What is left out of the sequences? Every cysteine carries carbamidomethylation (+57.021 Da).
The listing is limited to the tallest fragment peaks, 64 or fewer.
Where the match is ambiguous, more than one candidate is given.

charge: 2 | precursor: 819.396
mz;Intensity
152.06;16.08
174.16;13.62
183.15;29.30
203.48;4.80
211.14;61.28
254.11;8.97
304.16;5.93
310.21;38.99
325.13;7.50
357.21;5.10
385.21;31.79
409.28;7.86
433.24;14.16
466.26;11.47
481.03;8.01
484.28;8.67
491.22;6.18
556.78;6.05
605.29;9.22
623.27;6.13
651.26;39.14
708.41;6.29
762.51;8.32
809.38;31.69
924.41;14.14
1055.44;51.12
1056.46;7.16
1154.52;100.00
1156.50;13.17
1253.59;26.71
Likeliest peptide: SSPLVVMN(+0.98)GFGDGTQK
Match confidence: 0.90
Other candidates: n/a
PTMs: deamidation on N8; Chemical formula: C70H112N18O25S; Intensity explained: 75%; Backbone bonds with an ion: 7 of 15; From protein: Brix domain-containing protein (lpd-6, O44991); Protein positions: 164-179; Protein's organism: Caenorhabditis elegans; Observed mass: 1636.777 Da
Explained peaks: int(PL-CO) = 183.15 | int(PL) = 211.14 | b(3)-H2O = 254.11 | int(PLV) = 310.21 | a(4) = 357.21 | b(4) = 385.21 | int(PLVV) = 409.28 | y(4) = 433.24 | b(5)-H2O = 466.26 | b(5) = 484.28 | y(6) = 605.29 | y(8) = 809.38 | y(9) = 924.41 | y(10) = 1055.44 | y(11) = 1154.52 | y(12) = 1253.59

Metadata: The sample under study is from Caenorhabditis elegans. Recorded for this sample: material: whole worm lysate, RNA bait pulldown; time: gravid adult; medium: NGM plates with E. coli HB101. Enzymatic digestion was performed using trypsin. Recorded on Q Exactive. Where isotope peaks gave a fragment's charge, it was converted to its singly charged m/z.